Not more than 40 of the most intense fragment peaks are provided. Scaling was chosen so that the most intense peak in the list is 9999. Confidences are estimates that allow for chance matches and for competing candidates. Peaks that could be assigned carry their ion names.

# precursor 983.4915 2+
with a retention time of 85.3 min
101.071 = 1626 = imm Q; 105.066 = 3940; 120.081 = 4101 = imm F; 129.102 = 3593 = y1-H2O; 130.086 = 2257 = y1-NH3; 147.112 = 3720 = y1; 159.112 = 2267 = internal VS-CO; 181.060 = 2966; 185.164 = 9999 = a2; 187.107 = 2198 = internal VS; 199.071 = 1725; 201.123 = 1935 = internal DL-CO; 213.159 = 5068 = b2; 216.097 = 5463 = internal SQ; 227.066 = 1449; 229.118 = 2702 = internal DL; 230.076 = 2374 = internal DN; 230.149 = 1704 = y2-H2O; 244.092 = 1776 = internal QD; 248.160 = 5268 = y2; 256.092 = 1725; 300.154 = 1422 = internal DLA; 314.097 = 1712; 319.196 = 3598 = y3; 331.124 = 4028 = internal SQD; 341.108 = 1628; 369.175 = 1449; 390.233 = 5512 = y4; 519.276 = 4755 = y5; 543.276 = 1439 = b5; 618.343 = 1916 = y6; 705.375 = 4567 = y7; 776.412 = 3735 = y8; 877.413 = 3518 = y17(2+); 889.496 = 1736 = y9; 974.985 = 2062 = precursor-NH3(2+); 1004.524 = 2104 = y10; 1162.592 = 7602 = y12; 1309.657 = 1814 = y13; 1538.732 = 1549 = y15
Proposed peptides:
- LVSQDNFGTDLASVEAATK (0.99)
Mods: none
Molecular formula: C84H136N22O32
Calculated monoisotopic mass: 1964.9691 Da
Residues whose order the peaks leave open: L1-V2, S3-Q4, G8-T9

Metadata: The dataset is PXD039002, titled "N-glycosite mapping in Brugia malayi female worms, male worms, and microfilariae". Species of origin: Brugia malayi. The sample: material: microfilariae; time: microfilariae; treatment: PNGase F deglycosylation in 18O water; extract: total tryptic peptides (no enrichment). The digestion used trypsin. MS instrument: Q Exactive | fragmentation: HCD.